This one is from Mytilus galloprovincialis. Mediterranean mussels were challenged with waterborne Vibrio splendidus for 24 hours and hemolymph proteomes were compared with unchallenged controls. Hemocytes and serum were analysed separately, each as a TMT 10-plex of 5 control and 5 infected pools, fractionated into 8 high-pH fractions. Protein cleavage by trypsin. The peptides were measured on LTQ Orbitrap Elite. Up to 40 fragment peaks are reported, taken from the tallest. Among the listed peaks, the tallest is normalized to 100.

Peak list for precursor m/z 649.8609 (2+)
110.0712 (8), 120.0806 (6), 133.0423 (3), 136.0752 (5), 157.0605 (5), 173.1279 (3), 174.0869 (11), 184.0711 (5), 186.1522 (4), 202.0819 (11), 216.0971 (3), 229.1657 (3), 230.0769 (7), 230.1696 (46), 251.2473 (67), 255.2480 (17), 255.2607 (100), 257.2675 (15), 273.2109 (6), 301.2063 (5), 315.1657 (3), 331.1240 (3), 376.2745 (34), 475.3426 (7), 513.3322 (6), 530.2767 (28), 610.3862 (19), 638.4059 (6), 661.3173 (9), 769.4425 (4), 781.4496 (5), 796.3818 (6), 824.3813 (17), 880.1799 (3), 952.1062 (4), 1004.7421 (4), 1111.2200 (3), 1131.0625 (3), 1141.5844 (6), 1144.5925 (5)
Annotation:
230.1696,intact tag
376.2745,y1
530.2767,b3
824.3813,b5
661.3173,b4
475.3426,y2
273.2109,a1
796.3818,a5
638.4059,y3
301.2063,b1
136.0752,immonium Y
769.4425,y4
ID: (tmt)-ANDMYVK(tmt)
Posterior probability: 98%
Modifications: a TMT 6/10/11-plex tag on the N-terminus and a TMT 6/10/11-plex tag on K7
Error: -2.6 ppm
Share of listed intensity explained: 34%
Bonds covered: 5 of 6
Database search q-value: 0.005
Organism: Mytilus galloprovincialis
Stretches of unproven order: N2-D3